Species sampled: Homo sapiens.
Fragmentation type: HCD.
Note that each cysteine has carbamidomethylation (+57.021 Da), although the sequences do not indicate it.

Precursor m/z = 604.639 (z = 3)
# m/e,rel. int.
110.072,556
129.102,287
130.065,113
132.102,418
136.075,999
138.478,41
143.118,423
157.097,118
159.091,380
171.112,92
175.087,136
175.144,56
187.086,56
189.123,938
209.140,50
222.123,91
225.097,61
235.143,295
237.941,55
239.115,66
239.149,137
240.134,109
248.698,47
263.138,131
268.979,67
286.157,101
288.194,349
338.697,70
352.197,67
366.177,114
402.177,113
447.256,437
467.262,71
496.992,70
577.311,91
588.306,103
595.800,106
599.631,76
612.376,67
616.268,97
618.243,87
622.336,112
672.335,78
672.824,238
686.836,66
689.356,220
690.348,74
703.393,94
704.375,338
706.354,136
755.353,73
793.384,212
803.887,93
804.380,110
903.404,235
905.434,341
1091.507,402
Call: QKLDHVWTDTHYVGL
Assignment confidence: 99%
Runners-up: n/a
PTMs: none | Elemental formula: C83H122N22O24 | Theoretical neutral mass: 1810.9002 Da | Explained intensity: 71% | Bond coverage: 9 of 14 | Species: Homo sapiens | Observed mass: 1810.895 Da | Stretches of unproven order: Q1-H5, H11-Y12
Fragment assignments: 110.072 immonium H; 129.102 internal VG-CO; 132.102 y1; 136.075 immonium Y; 157.097 internal VG; 159.091 immonium W; 171.112 y2-H2O; 189.123 y2; 235.143 internal YV-CO; 239.115 internal TH; 239.149 b2-H2O; 240.134 b2-NH3; 263.138 internal YV; 288.194 y3; 352.197 b6-H2O++; 366.177 internal LDH; 402.177 internal THY; 467.262 b4-H2O; 588.306 y5; 595.800 y10++; 622.336 b5; 672.335 b11-H2O++; 672.824 b11-NH3++; 689.356 y6; 703.393 b6-H2O; 704.375 b6-NH3; 803.887 b13-NH3++; 804.380 y7; 905.434 y8; 1091.507 y9